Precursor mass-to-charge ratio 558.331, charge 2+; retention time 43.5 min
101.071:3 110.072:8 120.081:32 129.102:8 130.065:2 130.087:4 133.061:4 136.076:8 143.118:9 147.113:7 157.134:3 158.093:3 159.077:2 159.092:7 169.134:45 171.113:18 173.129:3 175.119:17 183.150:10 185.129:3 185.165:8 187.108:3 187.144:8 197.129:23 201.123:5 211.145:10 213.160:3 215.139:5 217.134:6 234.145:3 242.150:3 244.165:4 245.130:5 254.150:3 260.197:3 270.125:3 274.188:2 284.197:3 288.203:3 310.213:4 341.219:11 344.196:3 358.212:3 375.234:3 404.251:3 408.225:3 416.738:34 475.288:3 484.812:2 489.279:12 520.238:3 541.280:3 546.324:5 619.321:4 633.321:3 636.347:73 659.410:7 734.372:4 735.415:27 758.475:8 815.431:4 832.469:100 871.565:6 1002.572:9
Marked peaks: {"175.119": "y1 +R", "274.188": "y2 +V", "375.234": "y3 +T", "489.279": "y4 +N", "636.347": "y5 +F", "735.415": "y6 +V", "832.469": "y7 +P", "416.738": "y7 2+", "1002.572": "y9 +GL", "171.113": "b2 +LG", "284.197": "b3 +L", "158.093": "y1-NH3", "358.212": "y3-NH3", "619.321": "y5-NH3", "408.225": "y7-NH3 2+", "143.118": "a2", "169.134": "internal PV-CO", "173.129": "internal TV-CO", "183.150": "internal LP-CO", "197.129": "internal PV", "201.123": "internal TV", "211.145": "internal LP", "310.213": "internal LPV", "344.196": "internal PVF", "120.081": "imm. F"}
Top candidate: LGLPVFNTVR
Certainty: secure, 99%
Calculated monoisotopic mass: 1114.6499 Da | Intensity explained: 72% | Backbone bonds with an ion: 9 of 9 | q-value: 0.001

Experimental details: Digestion: trypsin. The mass spectrometer was Q Exactive.